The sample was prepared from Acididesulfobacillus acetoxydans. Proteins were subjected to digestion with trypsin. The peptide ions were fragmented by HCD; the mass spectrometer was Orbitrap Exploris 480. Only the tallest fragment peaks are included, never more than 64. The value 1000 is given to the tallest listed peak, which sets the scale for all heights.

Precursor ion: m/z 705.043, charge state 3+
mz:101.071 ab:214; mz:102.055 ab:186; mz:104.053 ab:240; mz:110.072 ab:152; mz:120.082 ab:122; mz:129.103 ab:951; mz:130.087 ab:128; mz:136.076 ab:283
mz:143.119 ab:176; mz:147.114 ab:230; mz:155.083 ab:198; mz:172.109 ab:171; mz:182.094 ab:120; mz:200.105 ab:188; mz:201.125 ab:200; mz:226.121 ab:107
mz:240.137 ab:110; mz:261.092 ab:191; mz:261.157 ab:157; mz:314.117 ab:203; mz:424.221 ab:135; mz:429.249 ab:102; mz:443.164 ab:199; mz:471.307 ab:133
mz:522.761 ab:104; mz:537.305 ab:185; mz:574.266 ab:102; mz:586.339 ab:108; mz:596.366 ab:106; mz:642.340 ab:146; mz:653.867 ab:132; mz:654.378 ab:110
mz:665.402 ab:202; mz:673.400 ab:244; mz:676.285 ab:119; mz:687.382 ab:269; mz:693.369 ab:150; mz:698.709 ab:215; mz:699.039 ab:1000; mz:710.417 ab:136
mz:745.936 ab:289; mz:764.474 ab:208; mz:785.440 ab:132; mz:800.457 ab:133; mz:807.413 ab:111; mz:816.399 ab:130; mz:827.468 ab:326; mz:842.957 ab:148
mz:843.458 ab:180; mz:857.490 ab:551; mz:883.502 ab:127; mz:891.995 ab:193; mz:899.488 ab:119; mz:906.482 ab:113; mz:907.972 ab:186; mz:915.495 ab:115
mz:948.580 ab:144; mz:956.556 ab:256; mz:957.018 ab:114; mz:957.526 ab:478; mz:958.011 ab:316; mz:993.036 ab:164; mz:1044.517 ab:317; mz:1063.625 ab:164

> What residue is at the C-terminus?
K, that is, lysine.

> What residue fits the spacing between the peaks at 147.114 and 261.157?
The match is asparagine (N): gap 114.043, residue mass 114.043.

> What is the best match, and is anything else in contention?
QAMEYAIDKDALVKLYNK
ID confidence: confident

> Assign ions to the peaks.
699.04 is precursor-H2O+++, 129.10 is y1-H2O, 827.47 is y14++, 745.94 is y13++, 136.08 is immonium Y, 104.05 is immonium M, 147.11 is y1, 101.07 is a1, 764.47 is y6, 314.12 is b3-NH3, 665.40 is y5, 443.16 is b4-NH3, 892.00 is y15++, 261.09 is int. ME, 200.11 is b2, 102.06 is immonium E, 537.31 is y4, 172.11 is a2, 993.04 is y17++, 1063.63 is y9, 261.16 is y2, 948.58 is y8, 710.42 is y12++, 424.22 is y3, 653.87 is y11++, 130.09 is y1-NH3, 182.09 is b2-H2O, 676.29 is b6-H2O, 596.37 is y10++, 574.27 is b10-H2O++

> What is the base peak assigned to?
The peak at m/z 699.039 is assigned to precursor-H2O+++, which represents the whole peptide after loss of water.

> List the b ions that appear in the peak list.
b2.

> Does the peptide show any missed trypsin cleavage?
Yes; the enzyme missed 2, after K9 and K14.